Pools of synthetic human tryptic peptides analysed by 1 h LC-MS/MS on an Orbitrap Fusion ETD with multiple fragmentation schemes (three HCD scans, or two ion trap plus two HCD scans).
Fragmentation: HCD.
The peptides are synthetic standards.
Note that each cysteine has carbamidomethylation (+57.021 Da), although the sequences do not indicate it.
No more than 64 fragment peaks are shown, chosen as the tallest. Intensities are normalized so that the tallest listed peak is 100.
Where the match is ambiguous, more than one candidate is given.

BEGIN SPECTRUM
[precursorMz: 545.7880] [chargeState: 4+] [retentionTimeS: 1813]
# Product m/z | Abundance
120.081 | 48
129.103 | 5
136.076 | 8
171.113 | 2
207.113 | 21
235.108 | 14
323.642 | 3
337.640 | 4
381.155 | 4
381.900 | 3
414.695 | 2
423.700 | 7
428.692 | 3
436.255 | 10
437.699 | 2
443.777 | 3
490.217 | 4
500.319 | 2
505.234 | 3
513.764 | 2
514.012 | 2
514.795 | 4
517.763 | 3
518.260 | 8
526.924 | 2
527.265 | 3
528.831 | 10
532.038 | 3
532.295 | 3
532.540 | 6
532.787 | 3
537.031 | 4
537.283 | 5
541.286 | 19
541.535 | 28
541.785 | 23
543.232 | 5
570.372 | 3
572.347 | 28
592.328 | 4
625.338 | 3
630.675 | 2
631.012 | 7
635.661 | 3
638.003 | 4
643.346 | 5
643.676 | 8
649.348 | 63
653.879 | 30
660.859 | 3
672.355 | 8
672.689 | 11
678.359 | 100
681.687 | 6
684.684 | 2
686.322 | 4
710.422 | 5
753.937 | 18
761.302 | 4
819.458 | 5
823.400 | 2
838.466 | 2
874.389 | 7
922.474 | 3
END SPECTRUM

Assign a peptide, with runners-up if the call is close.
FSGNHMSIYSGLTSKVRPAK - 99%

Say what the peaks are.
y5 = 570.372, y8^2+ = 443.777, y9^2+ = 500.319, y10^2+ = 528.831, y11^2+ = 572.347, y11^3+ = 381.900, y12^2+ = 653.879, y12^3+ = 436.255, y13^2+ = 710.422, y14^2+ = 753.937, y15^2+ = 819.458, y16^3+ = 592.328, y18^3+ = 649.348, y19^3+ = 678.359, b2 = 235.108, b5 = 543.232, b6^2+ = 337.640, b7 = 761.302, b7^2+ = 381.155, b8 = 874.389, b8^2+ = 437.699, y1-H2O = 129.103, b8-H2O^2+ = 428.692, a2 = 207.113, p-H2O^4+ = 541.286, p-NH3^4+ = 541.535, internal-GL = 171.113, imm. F = 120.081, imm. Y = 136.076, p-NH3^4+ iso1 = 541.785